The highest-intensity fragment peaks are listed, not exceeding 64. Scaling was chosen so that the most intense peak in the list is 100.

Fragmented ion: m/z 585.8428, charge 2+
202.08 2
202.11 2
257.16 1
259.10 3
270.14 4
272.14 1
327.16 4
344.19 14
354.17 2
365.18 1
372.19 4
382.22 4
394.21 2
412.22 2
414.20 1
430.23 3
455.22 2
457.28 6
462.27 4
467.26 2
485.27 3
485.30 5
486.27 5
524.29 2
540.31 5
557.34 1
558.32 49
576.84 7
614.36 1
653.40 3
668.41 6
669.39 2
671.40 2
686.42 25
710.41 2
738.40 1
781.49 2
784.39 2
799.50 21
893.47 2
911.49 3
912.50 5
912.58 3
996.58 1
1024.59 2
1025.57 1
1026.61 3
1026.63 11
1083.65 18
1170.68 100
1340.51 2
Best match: SGGGLLKPGGSLK
Reliability: 0.99
Lower-ranked matches: -
Mods: none
Monoisotopic mass: 1169.6768 Da
Precursor mass error: -4.9 ppm
Share of listed intensity explained: 84%
Bonds covered: 10 of 12
Protein: Ig-like domain-containing protein (A0ABK0LL16)
Taxon: Rattus norvegicus
Order not shown by the fragments: G9-S11
Annotation:
202.08 2 b3
202.11 2 ?
257.16 1 ?
259.10 3 b4
270.14 4 ?
272.14 1 ?
327.16 4 ?
344.19 14 a5
354.17 2 b5-H2O
365.18 1 ?
372.19 4 b5
382.22 4 ?
394.21 2 ?
412.22 2 int PGGSL
414.20 1 ?
430.23 3 ?
455.22 2 ?
457.28 6 a6
462.27 4 ?
467.26 2 b6-H2O
485.27 3 b6
485.30 5 y10++
486.27 5 ?
524.29 2 ?
540.31 5 y6-H2O
557.34 1 ?
558.32 49 y6
576.84 7 precursor-H2O++
614.36 1 ?
653.40 3 ?
668.41 6 y7-H2O
669.39 2 y7-NH3
671.40 2 ?
686.42 25 y7
710.41 2 b8
738.40 1 ?
781.49 2 y8-H2O
784.39 2 ?
799.50 21 y8
893.47 2 b11-H2O
911.49 3 b11
912.50 5 ?
912.58 3 y9
996.58 1 a12
1024.59 2 b12
1025.57 1 ?
1026.61 3 ?
1026.63 11 y11
1083.65 18 y12
1170.68 100 precursor
1340.51 2 ?

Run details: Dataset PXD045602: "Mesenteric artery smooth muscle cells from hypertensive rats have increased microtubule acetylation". Organism(s): Rattus norvegicus. The sample: material: mesenteric artery; extract: anti-acetylated tubulin immunoprecipitation, trypsin and Glu-C digest. Peptides were produced with trypsin as the protease. Instrument of acquisition: timsTOF Pro. Fragment peaks have been charge-reduced to 1+ wherever their charge could be determined.